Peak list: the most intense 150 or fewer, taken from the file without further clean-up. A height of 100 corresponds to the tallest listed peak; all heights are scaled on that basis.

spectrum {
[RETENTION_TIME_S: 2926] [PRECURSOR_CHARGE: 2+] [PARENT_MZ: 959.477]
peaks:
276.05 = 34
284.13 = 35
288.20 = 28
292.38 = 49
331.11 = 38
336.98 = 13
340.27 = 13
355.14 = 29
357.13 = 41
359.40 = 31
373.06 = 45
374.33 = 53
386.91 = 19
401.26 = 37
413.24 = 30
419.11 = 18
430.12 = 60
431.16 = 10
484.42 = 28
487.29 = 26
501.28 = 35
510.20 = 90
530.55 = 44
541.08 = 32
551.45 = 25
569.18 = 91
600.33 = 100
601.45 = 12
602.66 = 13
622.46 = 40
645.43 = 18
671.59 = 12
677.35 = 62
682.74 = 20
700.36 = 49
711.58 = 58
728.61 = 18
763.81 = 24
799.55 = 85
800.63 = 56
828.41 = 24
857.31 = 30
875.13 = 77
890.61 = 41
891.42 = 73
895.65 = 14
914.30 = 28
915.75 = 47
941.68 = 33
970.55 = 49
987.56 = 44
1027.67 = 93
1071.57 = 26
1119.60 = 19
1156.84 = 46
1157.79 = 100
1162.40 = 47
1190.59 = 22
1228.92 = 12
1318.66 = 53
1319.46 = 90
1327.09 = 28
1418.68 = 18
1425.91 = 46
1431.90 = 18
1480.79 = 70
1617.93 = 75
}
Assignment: GPM(ox)QAM(ox)NEIDAQLLLNK - 99%
Elemental formula: C80H136N22O28S2; Monoisotopic mass: 1916.9336 Da; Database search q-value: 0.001; Protein's organism: Mus musculus; Neutral mass: 1916.939 Da; Residues the ladder does not order: G1-Q4, M6-N7, I9-D10, L15-K17
What each peak is: b3-H2O (284.13) | y3 (374.33) | b4-NH3 (413.24) | b4 (430.12) | b4 isotope (431.16) | y4 (487.29) | b5 (501.28) | y5 (600.33) | y5 isotope (601.45) | y6 (728.61) | y7 (799.55) | y7 isotope (800.63) | b8 (891.42) | y9 (1027.67) | b10 (1119.60) | y10 (1156.84) | b11 (1190.59) | b12 (1318.66)

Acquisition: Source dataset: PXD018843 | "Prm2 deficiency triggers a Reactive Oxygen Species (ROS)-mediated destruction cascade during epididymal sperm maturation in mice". Source species: Mus musculus. Proteolytic enzyme: trypsin. Fragmentation by CID; spectra measured on LTQ Orbitrap Elite. Fragment masses are of low resolution, good to about 0.5 m/z.